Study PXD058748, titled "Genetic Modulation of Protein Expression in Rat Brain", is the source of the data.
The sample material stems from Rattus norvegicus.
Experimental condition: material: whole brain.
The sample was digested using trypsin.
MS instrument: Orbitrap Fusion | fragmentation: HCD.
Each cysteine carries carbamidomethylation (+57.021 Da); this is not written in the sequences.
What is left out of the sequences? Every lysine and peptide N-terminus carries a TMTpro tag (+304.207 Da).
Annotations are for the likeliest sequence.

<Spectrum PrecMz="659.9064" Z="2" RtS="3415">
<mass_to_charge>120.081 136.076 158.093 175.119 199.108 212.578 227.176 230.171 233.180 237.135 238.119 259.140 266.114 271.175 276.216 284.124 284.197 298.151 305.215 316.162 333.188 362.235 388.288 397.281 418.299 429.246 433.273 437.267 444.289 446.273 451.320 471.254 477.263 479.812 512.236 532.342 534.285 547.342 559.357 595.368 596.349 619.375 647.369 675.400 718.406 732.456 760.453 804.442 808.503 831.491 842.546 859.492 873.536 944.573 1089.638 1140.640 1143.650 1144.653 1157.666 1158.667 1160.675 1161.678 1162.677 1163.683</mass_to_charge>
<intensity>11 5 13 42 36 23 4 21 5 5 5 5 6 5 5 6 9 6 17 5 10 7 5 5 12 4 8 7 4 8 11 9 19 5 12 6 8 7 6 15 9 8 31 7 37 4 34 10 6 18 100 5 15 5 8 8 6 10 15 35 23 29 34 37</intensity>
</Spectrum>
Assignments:
842.546  y8
175.119  y1
760.453  b5
647.369  b4
477.263  b2
305.215  whole tag
873.536  b6
158.093  y1-17
333.188  y3
284.197  internal GLL
446.273  y4
619.375  a4
534.285  b3
362.235  b1
559.357  y5
316.162  y3-17
271.175  y5-18^2
259.140  y2-17
397.281  internal GLLL
732.456  a5
429.246  y4-17
Possible sequences:
#1 GDGLLLLGTR (very strong, 99%)
PTMs: only the fixed ones | Elemental formula: C52[13C]7H104N14[15N]2O17 | Theoretical neutral mass: 1317.7941 Da | Mass error: +3.1 ppm | From protein: Potassium voltage-gated channel subfamily Q member 5 (Kcnq5, F1LY25) | Residues: 54-63 | Species: Rattus norvegicus